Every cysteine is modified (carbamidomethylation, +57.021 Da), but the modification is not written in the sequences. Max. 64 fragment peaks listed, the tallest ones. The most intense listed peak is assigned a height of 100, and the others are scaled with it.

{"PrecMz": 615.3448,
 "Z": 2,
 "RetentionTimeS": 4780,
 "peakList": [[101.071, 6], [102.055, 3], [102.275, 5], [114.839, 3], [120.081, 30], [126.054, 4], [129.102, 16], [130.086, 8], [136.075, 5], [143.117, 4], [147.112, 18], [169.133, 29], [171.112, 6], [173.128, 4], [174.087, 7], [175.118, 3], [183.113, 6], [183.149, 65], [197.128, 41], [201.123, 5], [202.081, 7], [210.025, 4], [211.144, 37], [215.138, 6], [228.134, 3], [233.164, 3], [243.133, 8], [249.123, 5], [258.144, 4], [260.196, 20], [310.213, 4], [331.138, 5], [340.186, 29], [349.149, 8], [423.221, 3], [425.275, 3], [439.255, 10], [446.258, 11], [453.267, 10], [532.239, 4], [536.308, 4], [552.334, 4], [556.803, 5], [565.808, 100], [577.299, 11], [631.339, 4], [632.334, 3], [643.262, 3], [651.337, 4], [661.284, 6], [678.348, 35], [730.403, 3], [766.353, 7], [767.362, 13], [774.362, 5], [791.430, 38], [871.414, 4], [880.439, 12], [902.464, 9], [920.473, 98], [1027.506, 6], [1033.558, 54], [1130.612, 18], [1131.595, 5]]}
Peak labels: 102.055 (imm. E), 129.102 (y1-H2O), 130.086 (y1-NH3), 147.112 (y1), 169.133 (a2), 183.149 (internal PI-CO), 197.128 (b2), 211.144 (internal PI), 215.138 (internal IT), 243.133 (internal IE), 260.196 (y2), 310.213 (b3), 340.186 (internal PIE), 439.255 (b4), 446.258 (y4), 453.267 (internal PIEI), 552.334 (b5), 556.803 (y10-H2O++), 565.808 (y10++), 577.299 (y5), 678.348 (y6), 791.430 (y7), 902.464 (y8-H2O), 920.473 (y8), 1033.558 (y9), 1130.612 (y10)
Candidate peptides:
1. VPIEITMGELK | 99%
Modified residues: none
Chemical formula: C55H96N12O17S
From protein: NADP-dependent oxidoreductase domain-containing protein (AXG93_2891s1570, A0A176WPC2)
Species: Marchantia polymorpha

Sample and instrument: In terms of species, the sample is from Marchantia polymorpha. The sample: run type: fraction series; material: thallus with rhizoids; pooled conditions: Tak-1, Tak-2, Mpfer-1, Mpmri-1; extract: strong cation exchange fractionation; fraction: SCX fraction 5. Proteins were digested with trypsin. Acquisition details: instrument Q Exactive Plus, fragmentation HCD.